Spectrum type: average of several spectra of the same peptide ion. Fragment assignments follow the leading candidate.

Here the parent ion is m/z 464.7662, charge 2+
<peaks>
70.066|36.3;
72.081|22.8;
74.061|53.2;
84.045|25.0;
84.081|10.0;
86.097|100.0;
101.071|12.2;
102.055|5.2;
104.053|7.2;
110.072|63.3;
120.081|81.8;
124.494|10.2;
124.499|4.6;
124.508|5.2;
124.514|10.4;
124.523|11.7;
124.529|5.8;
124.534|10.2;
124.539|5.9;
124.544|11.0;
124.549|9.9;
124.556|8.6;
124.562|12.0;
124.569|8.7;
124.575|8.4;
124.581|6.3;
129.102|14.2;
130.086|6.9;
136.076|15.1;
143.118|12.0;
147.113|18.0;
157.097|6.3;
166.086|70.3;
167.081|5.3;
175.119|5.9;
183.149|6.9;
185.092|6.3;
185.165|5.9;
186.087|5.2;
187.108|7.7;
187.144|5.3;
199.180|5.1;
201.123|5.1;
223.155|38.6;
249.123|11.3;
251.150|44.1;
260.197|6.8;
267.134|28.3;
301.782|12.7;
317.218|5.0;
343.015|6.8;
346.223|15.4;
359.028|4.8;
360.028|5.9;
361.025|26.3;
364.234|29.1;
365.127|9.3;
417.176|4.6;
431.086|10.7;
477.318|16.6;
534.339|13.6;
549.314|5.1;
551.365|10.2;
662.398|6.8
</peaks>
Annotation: 166.086: y1, 267.134: y2, 251.150: b2, 364.234: b3, 477.318: b4, 534.339: b5, 662.398: b6, 249.123: y2-H2O, 346.223: b3-H2O, 223.155: a2, 186.087: int. GQ, 74.061: imm T, 84.045: imm Q-NH3, 86.097: imm L/I, 101.071: imm Q, 110.072: imm H, 120.081: imm F
Peptide matches:
1) HIILGQTF, 99%
Modified residues: none
Chemical formula: C44H69N11O11
Explained intensity: 58%
Protein: Transcriptional repressor PifC (pifC, P10030)
Position in protein: 66-73
Taxon: Escherichia coli
Order not fixed by the main ion series: H1-I2

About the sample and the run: Species sampled: Escherichia coli. Fragmented using HCD.